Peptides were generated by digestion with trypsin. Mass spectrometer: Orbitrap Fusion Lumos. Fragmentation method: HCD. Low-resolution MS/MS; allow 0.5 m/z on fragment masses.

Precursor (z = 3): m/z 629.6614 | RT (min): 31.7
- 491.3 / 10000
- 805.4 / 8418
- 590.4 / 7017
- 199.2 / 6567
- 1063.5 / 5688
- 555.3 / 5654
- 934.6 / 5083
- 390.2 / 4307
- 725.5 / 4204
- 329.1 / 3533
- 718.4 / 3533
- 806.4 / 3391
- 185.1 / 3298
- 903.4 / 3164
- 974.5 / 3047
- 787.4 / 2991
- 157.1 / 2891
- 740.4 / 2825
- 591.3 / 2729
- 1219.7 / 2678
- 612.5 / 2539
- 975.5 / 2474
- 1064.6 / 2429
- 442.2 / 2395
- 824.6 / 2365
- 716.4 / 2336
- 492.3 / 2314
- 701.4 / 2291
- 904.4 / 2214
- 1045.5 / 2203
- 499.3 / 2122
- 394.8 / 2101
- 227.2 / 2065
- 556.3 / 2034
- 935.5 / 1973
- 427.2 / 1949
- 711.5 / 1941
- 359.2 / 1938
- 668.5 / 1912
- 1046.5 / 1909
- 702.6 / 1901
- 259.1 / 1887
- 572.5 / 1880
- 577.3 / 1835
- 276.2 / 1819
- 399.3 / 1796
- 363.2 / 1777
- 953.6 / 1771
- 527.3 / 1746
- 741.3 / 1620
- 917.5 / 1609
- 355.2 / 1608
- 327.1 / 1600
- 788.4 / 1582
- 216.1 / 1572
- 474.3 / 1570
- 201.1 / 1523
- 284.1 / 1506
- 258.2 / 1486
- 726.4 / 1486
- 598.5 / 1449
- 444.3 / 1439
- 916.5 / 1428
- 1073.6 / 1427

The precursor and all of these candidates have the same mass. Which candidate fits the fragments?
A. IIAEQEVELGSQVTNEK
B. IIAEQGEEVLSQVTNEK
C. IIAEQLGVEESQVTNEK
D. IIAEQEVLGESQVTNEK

Candidate C: IIAEQLGVEESQVTNEK. Matches (b and y ions) = 11 for A, 12 for B, 17 for C and 12 for D.

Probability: 99%
Identified fragments: 491.3: y4; 805.4: y7; 590.4: y5; 199.2: a2; 1063.5: y9; 555.3: b5; 934.6: y8; 390.2: y3; 725.5: b7; 718.4: y6; 806.4: y7 isotope; 787.4: y7-H2O; 740.4: b14-H2O 2+; 591.3: y5 isotope; 1219.7: y11; 1064.6: y9 isotope; 824.6: b8; 492.3: y4 isotope; 701.4: y6-NH3; 1045.5: y9-H2O; 227.2: b2; 556.3: b5 isotope; 935.5: y8 isotope; 427.2: b4; 668.5: b6; 259.1: y2-NH3; 276.2: y2; 399.3: a4; 953.6: b9; 917.5: y8-NH3; 474.3: y4-NH3; 258.2: y2-H2O; 726.4: b7 isotope; 916.5: y8-H2O